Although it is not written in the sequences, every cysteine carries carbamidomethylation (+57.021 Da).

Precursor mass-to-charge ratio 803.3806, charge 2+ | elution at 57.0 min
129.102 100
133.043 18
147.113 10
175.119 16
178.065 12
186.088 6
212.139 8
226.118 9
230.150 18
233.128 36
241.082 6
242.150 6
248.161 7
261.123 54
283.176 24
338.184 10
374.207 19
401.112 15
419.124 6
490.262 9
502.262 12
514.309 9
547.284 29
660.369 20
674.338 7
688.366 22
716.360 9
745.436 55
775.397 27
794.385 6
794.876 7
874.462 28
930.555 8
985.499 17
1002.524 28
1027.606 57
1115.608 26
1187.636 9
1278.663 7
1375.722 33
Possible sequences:
1. EECCPGKPLNVFR [99%]
Mods: only the fixed ones; Formula: C68H108N20O21S2; Monoisotopic mass: 1604.7439 Da; Mass error: +1.7 ppm; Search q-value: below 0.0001; Organism: Mus musculus; Observed mass: 1604.747 Da
Interpreted peaks:
133.043  imm(C(cam))
175.119  y1
241.082  b2-H2O
283.176  int. PGK
401.112  b3-H2O
419.124  b3
514.309  y9^2
674.338  y11^2
745.436  y6
930.555  y8
1027.606  y9
1187.636  y10
Looks chimeric with: TKPYIQVDIGGGQTK (2+), giving y1 147.113, b2 230.150, y2 248.161, y5 490.262, y6 547.284, y7 660.369, y8 775.397, y9 874.462, y10 1002.524, b10 1115.608, y12 1278.663, y13 1375.722

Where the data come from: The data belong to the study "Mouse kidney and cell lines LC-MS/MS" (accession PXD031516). Sample from Mus musculus. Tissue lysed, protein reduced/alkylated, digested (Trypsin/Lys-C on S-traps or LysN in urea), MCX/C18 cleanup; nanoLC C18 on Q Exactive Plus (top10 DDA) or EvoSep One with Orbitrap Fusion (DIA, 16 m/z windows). Sample details: genotype: wild type. Digestion protease: trypsin. Fragmentation: HCD.